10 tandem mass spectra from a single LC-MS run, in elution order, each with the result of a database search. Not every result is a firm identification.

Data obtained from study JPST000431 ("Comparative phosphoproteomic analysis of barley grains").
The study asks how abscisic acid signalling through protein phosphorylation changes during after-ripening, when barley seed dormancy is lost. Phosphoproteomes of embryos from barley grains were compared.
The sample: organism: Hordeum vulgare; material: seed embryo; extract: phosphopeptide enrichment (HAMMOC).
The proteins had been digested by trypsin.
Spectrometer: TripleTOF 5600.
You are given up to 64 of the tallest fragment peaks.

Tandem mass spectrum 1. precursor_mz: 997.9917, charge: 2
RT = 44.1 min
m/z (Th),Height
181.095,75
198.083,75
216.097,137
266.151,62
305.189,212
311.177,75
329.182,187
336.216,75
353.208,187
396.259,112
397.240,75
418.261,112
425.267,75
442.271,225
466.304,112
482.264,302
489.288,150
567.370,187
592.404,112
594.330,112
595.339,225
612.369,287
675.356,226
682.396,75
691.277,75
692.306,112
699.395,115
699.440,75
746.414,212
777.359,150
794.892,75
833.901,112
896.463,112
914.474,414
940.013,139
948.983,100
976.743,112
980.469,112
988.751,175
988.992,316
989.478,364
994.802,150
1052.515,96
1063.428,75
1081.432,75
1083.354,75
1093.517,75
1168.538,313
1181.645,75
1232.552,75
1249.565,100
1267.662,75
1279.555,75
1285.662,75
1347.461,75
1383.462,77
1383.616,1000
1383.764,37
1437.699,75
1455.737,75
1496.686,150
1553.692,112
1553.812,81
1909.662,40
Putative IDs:
1. QSLIGISQSS[+79.9663]PAAGEALSAK [0.80]
2. QSLIGISQS[+79.9663]SPAAGEALSAK [0.15]
The doubt is over which residue is modified.
Fragment matches (best match): 418.261 y(4), 675.356 y(7), 746.414 y(8), 1168.538 y(12), 1383.616 y(14), 692.306 y(14) 2+, 1496.686 y(15), 1553.692 y(16), 777.359 y(16) 2+, 833.901 y(17) 2+, 216.097 b(2), 329.182 b(3), 442.271 b(4), 612.369 b(6), 699.395 b(7), 914.474 b(9), 1249.565 b(12), 1279.555 y(13)-NH3, 1285.662 y(14)-H3PO4, 1455.737 y(16)-H3PO4, 198.083 b(2)-H2O, 311.177 b(3)-H2O, 482.264 b(5)-NH3, 595.339 b(6)-NH3, 896.463 b(9)-H2O, 1232.552 b(12)-NH3, 948.983 precursor-H3PO4 2+, 988.992 precursor-H2O 2+, 989.478 precursor-NH3 2+

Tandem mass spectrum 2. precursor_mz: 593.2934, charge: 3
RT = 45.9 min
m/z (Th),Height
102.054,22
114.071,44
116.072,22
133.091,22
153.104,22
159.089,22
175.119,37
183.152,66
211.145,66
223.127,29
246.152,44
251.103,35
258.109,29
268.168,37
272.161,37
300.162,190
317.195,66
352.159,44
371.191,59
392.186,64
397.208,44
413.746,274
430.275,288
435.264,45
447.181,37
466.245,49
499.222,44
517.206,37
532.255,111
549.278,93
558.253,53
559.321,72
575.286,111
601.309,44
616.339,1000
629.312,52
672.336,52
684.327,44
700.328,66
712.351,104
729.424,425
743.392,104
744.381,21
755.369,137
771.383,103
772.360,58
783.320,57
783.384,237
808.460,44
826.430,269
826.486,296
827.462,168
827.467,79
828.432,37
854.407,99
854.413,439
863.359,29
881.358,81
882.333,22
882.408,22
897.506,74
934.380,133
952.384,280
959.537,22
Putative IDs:
1. T[+79.9663]PPRDYAAPLGELAAR [0.99]
PTMs: phosphorylation on T1 | Precursor error: +1.3 ppm | Bonds covered: 9 of 15 | Stretches of unproven order: T1-A7
Fragment matches: 175.119 y(1), 246.152 y(2), 317.195 y(3), 430.275 y(4), 559.321 y(5), 616.339 y(6), 729.424 y(7), 826.486 y(8), 413.746 y(8) 2+, 897.506 y(9), 881.358 b(7), 952.384 b(8), 300.162 y(3)-NH3, 808.460 y(8)-H2O, 258.109 b(4)-NH3 2+, 549.278 b(5)-H3PO4, 712.351 b(6)-H3PO4, 783.384 b(7)-H3PO4, 863.359 b(7)-H2O, 392.186 b(7)-H3PO4 2+, 854.413 b(8)-H3PO4, 934.380 b(8)-H2O, 211.145 internal PL, 371.191 internal GELA, 397.208 internal PLGE, 532.255 internal PRDY, 102.054 E immonium

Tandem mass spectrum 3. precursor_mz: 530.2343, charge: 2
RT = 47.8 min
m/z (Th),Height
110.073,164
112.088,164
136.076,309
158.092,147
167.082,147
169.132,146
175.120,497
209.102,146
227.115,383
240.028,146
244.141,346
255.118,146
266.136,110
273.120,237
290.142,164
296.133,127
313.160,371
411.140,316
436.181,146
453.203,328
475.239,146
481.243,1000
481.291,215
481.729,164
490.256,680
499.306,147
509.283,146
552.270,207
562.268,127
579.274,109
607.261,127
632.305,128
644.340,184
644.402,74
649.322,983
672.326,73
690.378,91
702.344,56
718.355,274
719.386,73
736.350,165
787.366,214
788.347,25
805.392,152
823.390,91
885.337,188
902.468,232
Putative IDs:
1. SRS[+79.9663]PVYDR [0.98]
PTMs: phosphorylation on S3 | Precursor error: -0.5 ppm | Bonds covered: 6 of 7 | Stretches of unproven order: S1-R2
Fragment matches: 175.120 y(1), 290.142 y(2), 453.203 y(3), 552.270 y(4), 649.322 y(5), 244.141 b(2), 411.140 b(3), 607.261 b(5), 885.337 b(7), 158.092 y(1)-NH3, 273.120 y(2)-NH3, 436.181 y(3)-NH3, 632.305 y(5)-NH3, 227.115 b(2)-NH3, 313.160 b(3)-H3PO4, 509.283 b(5)-H3PO4, 787.366 b(7)-H3PO4, 481.243 precursor-H3PO4 2+, 136.076 Y immonium

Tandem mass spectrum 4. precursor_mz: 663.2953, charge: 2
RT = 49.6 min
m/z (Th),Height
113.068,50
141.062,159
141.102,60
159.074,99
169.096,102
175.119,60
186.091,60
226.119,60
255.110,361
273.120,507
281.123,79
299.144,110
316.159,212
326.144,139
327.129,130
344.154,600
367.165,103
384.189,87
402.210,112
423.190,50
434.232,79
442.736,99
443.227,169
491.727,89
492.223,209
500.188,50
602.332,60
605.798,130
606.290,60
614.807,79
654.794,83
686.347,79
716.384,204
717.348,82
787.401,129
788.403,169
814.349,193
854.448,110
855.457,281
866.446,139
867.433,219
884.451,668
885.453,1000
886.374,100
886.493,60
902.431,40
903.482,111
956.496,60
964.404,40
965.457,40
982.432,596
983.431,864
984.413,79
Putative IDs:
1. GTNAPAGGTVASS[+79.9663]R [0.60]
2. GTNAPAGGTVAS[+79.9663]SR [0.35]
The doubt is over which residue is modified.
Fragment matches (best match): 175.119 y(1), 500.188 y(4), 814.349 y(8), 982.432 y(10), 491.727 y(10) 2+, 159.074 b(2), 273.120 b(3), 344.154 b(4), 402.210 y(4)-H3PO4, 602.332 y(6)-H3PO4, 787.401 y(9)-H3PO4, 884.451 y(10)-H3PO4, 442.736 y(10)-H3PO4 2+, 255.110 b(3)-H2O, 326.144 b(4)-H2O, 327.129 b(4)-NH3, 316.159 a(4), 654.794 precursor-NH3 2+, 141.102 internal AP-CO, 169.096 internal AP, 226.119 internal PAG, 384.189 internal TNAP

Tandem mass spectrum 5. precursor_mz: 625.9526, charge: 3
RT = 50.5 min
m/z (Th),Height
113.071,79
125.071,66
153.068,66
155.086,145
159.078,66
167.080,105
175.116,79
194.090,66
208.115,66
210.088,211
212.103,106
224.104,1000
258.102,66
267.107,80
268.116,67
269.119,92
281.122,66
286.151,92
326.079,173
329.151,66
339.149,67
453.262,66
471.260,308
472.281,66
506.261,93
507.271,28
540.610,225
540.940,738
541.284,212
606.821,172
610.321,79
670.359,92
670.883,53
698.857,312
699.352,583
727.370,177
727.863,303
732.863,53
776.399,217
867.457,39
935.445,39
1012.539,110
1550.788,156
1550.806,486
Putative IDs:
1. ASS[+79.9663]PGGGAAEQQQRPAAGR [0.85]
PTMs: phosphorylation on S3 | Precursor error: -1.3 ppm | Bonds covered: 6 of 18 | Stretches of unproven order: A1-S2, G6-R14, P15-G18
Fragment matches: 175.116 y(1), 471.260 y(5), 698.857 y(14) 2+, 727.370 y(15) 2+, 1550.788 y(16), 159.078 b(2), 326.079 b(3), 286.151 y(3)-NH3

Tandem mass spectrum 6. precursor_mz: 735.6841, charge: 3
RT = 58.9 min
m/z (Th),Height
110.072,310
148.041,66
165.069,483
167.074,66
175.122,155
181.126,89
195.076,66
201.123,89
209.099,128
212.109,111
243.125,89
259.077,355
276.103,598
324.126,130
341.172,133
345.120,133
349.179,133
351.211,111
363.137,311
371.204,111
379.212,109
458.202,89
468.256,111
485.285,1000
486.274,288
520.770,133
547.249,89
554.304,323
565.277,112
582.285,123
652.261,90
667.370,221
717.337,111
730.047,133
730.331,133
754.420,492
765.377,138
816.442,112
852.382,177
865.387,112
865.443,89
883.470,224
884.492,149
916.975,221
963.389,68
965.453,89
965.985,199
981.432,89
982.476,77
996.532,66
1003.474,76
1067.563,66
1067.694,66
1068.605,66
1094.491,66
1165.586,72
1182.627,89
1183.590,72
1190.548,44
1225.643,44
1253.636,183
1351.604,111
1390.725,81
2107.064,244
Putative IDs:
1. M[+15.9949]QSLAGLHADALESLS[+79.9663]PNVR [0.98]
PTMs: oxidation on M1 and phosphorylation on S16 | Precursor error: +0.4 ppm | Bonds covered: 9 of 19 | Stretches of unproven order: M1-Q2, L4-A5, G6-H8, A9-L12, L15-S16, P17-V19
Fragment matches: 175.122 y(1), 485.285 y(4), 765.377 y(6), 852.382 y(7), 981.432 y(8), 1351.604 y(12), 276.103 b(2), 363.137 b(3), 547.249 b(5), 371.204 y(3)-NH3, 468.256 y(4)-NH3, 554.304 y(5)-H3PO4, 754.420 y(7)-H3PO4, 883.470 y(8)-H3PO4, 996.532 y(9)-H3PO4, 1067.563 y(10)-H3PO4, 1182.627 y(11)-H3PO4, 1253.636 y(12)-H3PO4, 1390.725 y(13)-H3PO4, 816.442 y(16)-H3PO4 2+, 259.077 b(2)-NH3, 345.120 b(3)-H2O, 458.202 b(4)-H2O, 1094.491 b(11)-NH3, 201.123 internal SL, 379.212 internal AGLH, 110.072 H immonium

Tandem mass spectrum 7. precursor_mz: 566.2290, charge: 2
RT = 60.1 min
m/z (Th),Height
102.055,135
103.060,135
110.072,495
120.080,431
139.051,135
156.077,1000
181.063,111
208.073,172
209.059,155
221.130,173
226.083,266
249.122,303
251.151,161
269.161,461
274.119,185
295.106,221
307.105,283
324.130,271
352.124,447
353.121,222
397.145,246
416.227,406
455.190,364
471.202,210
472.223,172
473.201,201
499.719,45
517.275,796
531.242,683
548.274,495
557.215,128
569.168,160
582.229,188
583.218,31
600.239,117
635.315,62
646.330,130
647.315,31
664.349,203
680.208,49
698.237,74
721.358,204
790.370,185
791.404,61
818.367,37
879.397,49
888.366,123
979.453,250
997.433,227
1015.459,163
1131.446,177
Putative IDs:
1. ENS[+79.9663]GFTFLH [0.99]
PTMs: phosphorylation on S3 | Precursor error: +0.0 ppm | Bonds covered: 7 of 8 | Stretches of unproven order: E1-N2
Fragment matches: 156.077 y(1), 269.161 y(2), 416.227 y(3), 517.275 y(4), 664.349 y(5), 721.358 y(6), 888.366 y(7), 251.151 y(2)-H2O, 646.330 y(5)-H2O, 226.083 b(2)-H2O, 102.055 a(1), 557.215 precursor-H2O 2+, 1131.446 precursor, 110.072 H immonium, 120.080 F immonium

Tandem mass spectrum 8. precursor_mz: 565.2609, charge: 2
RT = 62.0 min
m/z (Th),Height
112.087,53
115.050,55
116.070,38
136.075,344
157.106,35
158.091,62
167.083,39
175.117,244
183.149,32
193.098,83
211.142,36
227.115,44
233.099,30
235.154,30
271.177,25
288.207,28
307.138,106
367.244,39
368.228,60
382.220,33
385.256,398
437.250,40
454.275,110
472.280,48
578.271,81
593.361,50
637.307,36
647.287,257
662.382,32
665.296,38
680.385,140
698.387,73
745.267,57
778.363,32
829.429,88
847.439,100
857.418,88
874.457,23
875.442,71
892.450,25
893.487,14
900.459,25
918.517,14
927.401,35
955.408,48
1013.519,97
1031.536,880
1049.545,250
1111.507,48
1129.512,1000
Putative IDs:
1. GGGYSRS[+79.9663]PLR [0.98]
PTMs: phosphorylation on S7 | Precursor error: -0.4 ppm | Bonds covered: 5 of 9 | Stretches of unproven order: G3-R6
Fragment matches: 175.117 y(1), 288.207 y(2), 385.256 y(3), 115.050 b(2), 578.271 b(6), 745.267 b(7), 955.408 b(9), 158.091 y(1)-NH3, 271.177 y(2)-NH3, 367.244 y(3)-H2O, 368.228 y(3)-NH3, 454.275 y(4)-H3PO4, 778.363 y(6)-NH3, 647.287 b(7)-H3PO4, 857.418 b(9)-H3PO4, 1129.512 precursor, 112.087 R-NH3 immonium, 136.075 Y immonium

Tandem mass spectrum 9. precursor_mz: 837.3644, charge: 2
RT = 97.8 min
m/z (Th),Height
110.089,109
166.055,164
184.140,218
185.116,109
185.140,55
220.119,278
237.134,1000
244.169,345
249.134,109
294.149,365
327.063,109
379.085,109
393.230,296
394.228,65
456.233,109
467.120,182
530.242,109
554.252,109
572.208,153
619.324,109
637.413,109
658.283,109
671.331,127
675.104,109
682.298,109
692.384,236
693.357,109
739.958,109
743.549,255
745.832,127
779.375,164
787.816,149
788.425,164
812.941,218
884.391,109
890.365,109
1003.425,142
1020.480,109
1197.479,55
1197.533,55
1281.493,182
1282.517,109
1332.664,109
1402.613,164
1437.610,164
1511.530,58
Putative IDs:
1. VHGVYDGSS[+79.9663]PYSTPK [0.50]
2. VHGVYDGSSPYST[+79.9663]PK [0.25]
3. VHGVYDGS[+79.9663]SPYSTPK [0.10]
4. VHGVYDGSSPYS[+79.9663]TPK [0.10]
The doubt is over which residue is modified.
Fragment matches (best match): 244.169 y(2), 1003.425 y(9), 1437.610 y(13), 237.134 b(2), 393.230 b(4), 671.331 b(6), 1020.480 y(10)-H3PO4, 884.391 b(9)-H3PO4

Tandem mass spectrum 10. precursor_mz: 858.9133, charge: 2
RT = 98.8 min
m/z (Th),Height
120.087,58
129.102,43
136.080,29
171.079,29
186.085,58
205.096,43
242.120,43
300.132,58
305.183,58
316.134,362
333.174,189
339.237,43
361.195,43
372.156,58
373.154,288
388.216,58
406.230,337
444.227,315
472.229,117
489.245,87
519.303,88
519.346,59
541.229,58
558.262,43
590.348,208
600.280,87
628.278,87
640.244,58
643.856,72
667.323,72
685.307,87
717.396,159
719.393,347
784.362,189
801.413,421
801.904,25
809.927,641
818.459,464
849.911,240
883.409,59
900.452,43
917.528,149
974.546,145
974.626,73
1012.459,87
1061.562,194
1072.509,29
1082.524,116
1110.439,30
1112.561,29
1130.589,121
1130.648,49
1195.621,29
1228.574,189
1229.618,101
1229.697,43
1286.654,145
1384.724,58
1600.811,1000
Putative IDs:
1. QGFGVS[+79.9663]SGVVEAITSAK [0.80]
2. QGFGVSS[+79.9663]GVVEAITSAK [0.15]
The doubt is over which residue is modified.
Fragment matches (best match): 305.183 y(3), 406.230 y(4), 590.348 y(6), 719.393 y(7), 818.459 y(8), 917.528 y(9), 974.546 y(10), 1228.574 y(12), 186.085 b(2), 489.245 b(5), 129.102 y(1)-H2O, 388.216 y(4)-H2O, 1130.589 y(12)-H3PO4, 643.856 y(14)-H3PO4 2+, 316.134 b(3)-NH3, 373.154 b(4)-NH3, 558.262 b(6)-H3PO4, 900.452 b(10)-H3PO4, 1110.439 b(11)-NH3, 809.927 precursor-H3PO4 2+, 849.911 precursor-H2O 2+, 205.096 internal GF